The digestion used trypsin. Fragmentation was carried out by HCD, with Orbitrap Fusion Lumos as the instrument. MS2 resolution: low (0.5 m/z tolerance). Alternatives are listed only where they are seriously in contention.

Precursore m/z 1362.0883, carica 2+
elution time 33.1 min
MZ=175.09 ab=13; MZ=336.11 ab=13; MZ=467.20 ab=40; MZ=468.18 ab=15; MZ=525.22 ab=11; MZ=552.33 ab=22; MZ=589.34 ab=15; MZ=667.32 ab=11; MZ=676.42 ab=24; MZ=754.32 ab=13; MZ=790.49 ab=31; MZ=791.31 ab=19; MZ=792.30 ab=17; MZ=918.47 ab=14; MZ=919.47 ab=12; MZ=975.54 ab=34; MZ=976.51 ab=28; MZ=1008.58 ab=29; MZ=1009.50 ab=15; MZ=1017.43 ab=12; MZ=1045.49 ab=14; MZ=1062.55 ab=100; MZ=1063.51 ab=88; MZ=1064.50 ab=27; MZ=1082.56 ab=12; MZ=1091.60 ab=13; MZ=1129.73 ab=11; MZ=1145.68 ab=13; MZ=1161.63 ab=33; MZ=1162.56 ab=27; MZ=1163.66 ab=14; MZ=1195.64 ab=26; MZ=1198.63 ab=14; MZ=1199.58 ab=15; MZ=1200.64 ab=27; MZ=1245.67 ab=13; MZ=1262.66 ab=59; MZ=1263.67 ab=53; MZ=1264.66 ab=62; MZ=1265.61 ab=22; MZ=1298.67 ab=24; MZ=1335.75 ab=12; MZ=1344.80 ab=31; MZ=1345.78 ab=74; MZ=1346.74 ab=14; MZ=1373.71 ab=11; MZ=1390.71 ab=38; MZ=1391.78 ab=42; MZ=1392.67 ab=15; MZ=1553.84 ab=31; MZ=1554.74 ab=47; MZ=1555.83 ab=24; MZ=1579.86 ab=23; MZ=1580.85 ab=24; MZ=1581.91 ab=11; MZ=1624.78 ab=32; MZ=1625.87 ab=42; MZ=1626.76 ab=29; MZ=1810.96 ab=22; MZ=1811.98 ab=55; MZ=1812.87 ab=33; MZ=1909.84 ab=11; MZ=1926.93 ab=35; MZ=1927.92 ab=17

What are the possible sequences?
MGYDISMDGEAYQTVSGQNSNNSVR (0.99)

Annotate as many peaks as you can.
y(1) (175.09), y(5) (589.34), y(6) (676.42), y(7) (790.49), y(8) (918.47), y(9) (975.54), y(10) (1062.55), y(11) (1161.63), y(12) (1262.66), y(13) (1390.71), y(14) (1553.84), y(15) (1624.78), y(17) (1810.96), b(4) (467.20), b(6) (667.32), y(10)-17 (1045.49), y(12)-17 (1245.67), y(13)-17 (1373.71), a(5) (552.33), b(4) M+1 (468.18), y(7) M+1 (791.31), y(11) M+1 (1162.56), y(12) M+1 (1263.67)

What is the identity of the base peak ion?
Peak at m/z 1062.55, assigned y(10): the last 10 residues (SGQNSNNSVR), charge 1+.